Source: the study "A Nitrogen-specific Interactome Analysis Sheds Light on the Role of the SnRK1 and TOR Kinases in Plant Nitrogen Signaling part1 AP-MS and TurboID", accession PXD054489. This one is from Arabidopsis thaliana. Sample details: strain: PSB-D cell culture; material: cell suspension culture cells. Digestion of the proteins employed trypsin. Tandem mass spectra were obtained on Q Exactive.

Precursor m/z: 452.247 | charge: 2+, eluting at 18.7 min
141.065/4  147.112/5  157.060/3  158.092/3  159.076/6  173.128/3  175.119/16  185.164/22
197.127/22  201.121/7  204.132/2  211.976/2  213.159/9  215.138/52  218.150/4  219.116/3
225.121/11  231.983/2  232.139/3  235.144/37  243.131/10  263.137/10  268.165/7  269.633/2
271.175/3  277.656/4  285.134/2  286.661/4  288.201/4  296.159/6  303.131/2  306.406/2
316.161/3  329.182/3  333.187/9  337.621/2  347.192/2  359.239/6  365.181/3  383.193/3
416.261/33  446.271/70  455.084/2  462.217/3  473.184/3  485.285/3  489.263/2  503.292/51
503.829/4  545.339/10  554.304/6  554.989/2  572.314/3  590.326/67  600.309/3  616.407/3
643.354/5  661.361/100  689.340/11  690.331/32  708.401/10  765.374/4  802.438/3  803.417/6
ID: ELASSGAIR (0.99)
Elemental formula: C37H66N12O14
Monoisotopic mass: 902.4821 Da
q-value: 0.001
Neutral mass: 902.479 Da
Order not fixed by the main ion series: E1-L2
Fragment ions: 175.119 y1; 288.201 y2; 359.239 y3; 416.261 y4; 503.292 y5; 590.326 y6; 661.361 y7; 243.131 b2; 158.092 y1-NH3; 271.175 y2-NH3; 485.285 y5-H2O; 572.314 y6-H2O; 286.661 y6-H2O²⁺; 643.354 y7-H2O; 225.121 b2-H2O; 296.159 b3-H2O; 383.193 b4-H2O; 215.138 a2; 141.065 int AS-H2O; 159.076 int AS; 303.131 int ASSG; 329.182 int SGAI